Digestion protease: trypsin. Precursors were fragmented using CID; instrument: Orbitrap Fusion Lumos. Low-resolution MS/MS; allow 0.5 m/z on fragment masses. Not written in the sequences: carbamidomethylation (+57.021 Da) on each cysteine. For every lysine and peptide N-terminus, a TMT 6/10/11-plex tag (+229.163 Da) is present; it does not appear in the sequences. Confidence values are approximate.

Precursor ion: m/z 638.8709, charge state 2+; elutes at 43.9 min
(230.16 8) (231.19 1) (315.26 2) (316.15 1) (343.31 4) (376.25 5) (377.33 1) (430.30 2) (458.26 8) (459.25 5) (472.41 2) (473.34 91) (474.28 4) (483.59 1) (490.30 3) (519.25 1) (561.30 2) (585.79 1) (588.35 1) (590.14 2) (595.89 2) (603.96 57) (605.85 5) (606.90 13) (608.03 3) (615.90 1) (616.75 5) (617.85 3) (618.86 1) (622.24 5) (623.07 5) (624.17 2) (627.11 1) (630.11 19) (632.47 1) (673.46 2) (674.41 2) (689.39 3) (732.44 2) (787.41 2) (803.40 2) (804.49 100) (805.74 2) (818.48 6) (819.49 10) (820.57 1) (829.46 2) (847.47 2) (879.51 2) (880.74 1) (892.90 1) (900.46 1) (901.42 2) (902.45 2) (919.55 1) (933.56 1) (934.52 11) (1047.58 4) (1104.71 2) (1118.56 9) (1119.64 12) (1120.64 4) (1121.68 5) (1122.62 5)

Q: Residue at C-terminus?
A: K, lysine.

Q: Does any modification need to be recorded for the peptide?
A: None.

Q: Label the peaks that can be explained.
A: {"y_1 +K": 376.25, "y_2 +P": 473.34, "y_6": 934.52, "b_1 +I": 343.31, "b_2 +S": 430.30, "b_4 +MQ": 689.39, "b_5 +D": 804.49, "b_6 +P": 901.42, "b_5-NH3": 787.41, "a_1": 315.26, "precursor-H2O++": 630.11, "y_1 13C": 377.33, "y_2 13C": 474.28}

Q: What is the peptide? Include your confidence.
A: ISMQDPK (very high, 99%)

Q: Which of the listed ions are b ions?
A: b1, b2, b4, b5 and b6.

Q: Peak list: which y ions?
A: y1, y2 and y6.

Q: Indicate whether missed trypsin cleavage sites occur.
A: It has none.